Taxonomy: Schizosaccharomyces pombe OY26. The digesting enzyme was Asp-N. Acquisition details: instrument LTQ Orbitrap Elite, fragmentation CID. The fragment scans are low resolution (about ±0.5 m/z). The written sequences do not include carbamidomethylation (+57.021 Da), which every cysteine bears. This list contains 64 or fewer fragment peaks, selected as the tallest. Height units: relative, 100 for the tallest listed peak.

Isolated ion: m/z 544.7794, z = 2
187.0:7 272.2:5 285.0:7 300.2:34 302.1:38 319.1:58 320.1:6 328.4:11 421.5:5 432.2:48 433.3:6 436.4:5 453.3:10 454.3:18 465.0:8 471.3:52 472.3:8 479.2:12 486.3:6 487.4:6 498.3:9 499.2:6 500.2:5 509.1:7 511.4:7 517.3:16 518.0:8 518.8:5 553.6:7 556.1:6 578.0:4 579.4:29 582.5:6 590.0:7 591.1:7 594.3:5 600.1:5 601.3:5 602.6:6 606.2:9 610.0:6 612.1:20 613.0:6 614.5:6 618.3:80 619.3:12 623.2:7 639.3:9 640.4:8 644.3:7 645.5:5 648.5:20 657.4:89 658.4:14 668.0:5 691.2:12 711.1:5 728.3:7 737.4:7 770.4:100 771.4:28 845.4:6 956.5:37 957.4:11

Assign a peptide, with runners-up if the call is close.
DKNLWIWN
Estimated probability: 99%

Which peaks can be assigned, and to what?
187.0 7 ?
272.2 5 ?
285.0 7 ?
300.2 34 ?
302.1 38 y2-NH3
319.1 58 y2
320.1 6 ?
328.4 11 ?
421.5 5 ?
432.2 48 y3
433.3 6 y3 iso1
436.4 5 ?
453.3 10 b4-H2O
454.3 18 b4-NH3
465.0 8 ?
471.3 52 b4
472.3 8 b4 iso1
479.2 12 ?
486.3 6 ?
487.4 6 ?
498.3 9 ?
499.2 6 ?
500.2 5 ?
509.1 7 ?
511.4 7 ?
517.3 16 ?
518.0 8 ?
518.8 5 ?
553.6 7 ?
556.1 6 ?
578.0 4 ?
579.4 29 ?
582.5 6 ?
590.0 7 ?
591.1 7 ?
594.3 5 ?
600.1 5 ?
601.3 5 ?
602.6 6 ?
606.2 9 ?
610.0 6 ?
612.1 20 ?
613.0 6 ?
614.5 6 ?
618.3 80 y4
619.3 12 y4 iso1
623.2 7 ?
639.3 9 b5-H2O
640.4 8 ?
644.3 7 ?
645.5 5 ?
648.5 20 ?
657.4 89 b5
658.4 14 b5 iso1
668.0 5 ?
691.2 12 ?
711.1 5 ?
728.3 7 ?
737.4 7 ?
770.4 100 b6
771.4 28 b6 iso1
845.4 6 y6
956.5 37 b7
957.4 11 b7 iso1

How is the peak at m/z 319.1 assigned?
Identity of m/z 319.1: y2 - the last 2 residues (WN), charge 1+.

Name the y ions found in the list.
y2, y3, y4 and y6.

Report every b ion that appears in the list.
b4, b5, b6 and b7.